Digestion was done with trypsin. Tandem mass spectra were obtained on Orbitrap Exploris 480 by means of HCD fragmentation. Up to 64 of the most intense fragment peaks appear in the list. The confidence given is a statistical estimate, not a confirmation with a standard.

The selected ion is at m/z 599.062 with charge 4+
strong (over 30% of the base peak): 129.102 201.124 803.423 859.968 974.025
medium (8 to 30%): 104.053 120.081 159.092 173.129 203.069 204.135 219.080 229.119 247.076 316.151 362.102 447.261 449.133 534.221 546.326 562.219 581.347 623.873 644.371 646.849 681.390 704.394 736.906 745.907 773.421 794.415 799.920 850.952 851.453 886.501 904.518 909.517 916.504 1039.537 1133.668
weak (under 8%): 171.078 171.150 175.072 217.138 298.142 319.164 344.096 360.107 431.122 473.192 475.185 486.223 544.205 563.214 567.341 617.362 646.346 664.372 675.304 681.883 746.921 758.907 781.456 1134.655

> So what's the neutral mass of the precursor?
The value is 2392.219 Da, the product of (m/z − 1.00728) and 4.

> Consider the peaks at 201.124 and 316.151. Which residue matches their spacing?
The two peaks differ by 115.027; this matches aspartate (D), residue mass 115.027.

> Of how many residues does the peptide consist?
A total of 22 residues.

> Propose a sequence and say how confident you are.
ISDMDILDEDITKTVSAVKDGK (0.99)

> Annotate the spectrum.
y2 +GK 204.135
y3 +D 319.164
y4 +K 447.261
y5 +V 546.326
y6 +A 617.362
y7 +S 704.394
y9 +TV 904.518
y11 +TK 1133.668
y12^2 +I 623.873
y13^2 +D 681.390
y14^2 +E 745.907
y15^2 +D 803.423
y16^2 +L 859.968
y17^2 +I 916.504
y18^2 +D 974.025
y19^2 +M 1039.537
b2 +IS 201.124
b3 +D 316.151
b5 +MD 562.219
b6 +I 675.304
y1-H2O 129.102
y9-H2O 886.501
y14-H2O^2 736.906
y15-H2O^2 794.415
y16-H2O^2 850.952
y16-NH3^2 851.453
b3-H2O 298.142
b5-H2O 544.205
a2 173.129
a5 534.221
internal SD-CO 175.072
internal SD 203.069
internal DM-CO 219.080
internal DI 229.119
internal DM 247.076
internal DED 360.107
internal DMD 362.102
internal SDMD 449.133
internal LDED 473.192
internal DMDI 475.185
immonium M 104.053

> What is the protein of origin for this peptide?
Uncharacterized protein (MMP0489, Q6LZY4, Methanococcus maripaludis), residues 109 to 130.